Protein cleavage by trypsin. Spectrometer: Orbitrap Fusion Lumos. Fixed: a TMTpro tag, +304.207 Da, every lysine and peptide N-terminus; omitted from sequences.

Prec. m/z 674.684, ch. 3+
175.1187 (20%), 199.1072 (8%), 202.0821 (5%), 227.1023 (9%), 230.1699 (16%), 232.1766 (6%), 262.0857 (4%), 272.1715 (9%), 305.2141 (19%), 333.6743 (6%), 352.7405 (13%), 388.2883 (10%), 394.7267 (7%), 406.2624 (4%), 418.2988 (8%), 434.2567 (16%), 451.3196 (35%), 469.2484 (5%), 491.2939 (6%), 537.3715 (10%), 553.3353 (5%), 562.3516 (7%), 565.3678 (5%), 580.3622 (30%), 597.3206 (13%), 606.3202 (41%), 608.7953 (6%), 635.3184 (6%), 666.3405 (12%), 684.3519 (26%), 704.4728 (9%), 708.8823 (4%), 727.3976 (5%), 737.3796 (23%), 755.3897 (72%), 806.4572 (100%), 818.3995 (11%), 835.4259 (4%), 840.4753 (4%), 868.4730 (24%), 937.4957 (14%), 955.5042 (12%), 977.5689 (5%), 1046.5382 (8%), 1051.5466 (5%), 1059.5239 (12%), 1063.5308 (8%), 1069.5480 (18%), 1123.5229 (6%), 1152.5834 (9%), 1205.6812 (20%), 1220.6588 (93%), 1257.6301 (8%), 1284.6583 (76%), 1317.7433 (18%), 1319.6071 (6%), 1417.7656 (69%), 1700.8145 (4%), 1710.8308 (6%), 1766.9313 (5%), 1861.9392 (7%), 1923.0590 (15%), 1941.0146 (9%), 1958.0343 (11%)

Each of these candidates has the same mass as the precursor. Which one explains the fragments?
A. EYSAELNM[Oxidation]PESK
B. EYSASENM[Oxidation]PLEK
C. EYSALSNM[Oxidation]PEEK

Answer: C

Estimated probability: 99%
Annotated peaks: 305.2141 cleaved tag, 394.7267 y4-H2O^2+, 406.2624 a1, 434.2567 b1, 451.3196 y1, 562.3516 y2-H2O, 580.3622 y2, 597.3206 b2, 666.3405 b3-H2O, 684.3519 b3, 727.3976 a4, 737.3796 b4-H2O, 755.3897 b4, 806.4572 y4, 840.4753 a5, 868.4730 b5, 937.4957 b6-H2O, 955.5042 b6, 1051.5466 b7-H2O, 1069.5480 b7, 1152.5834 b8-CH4SO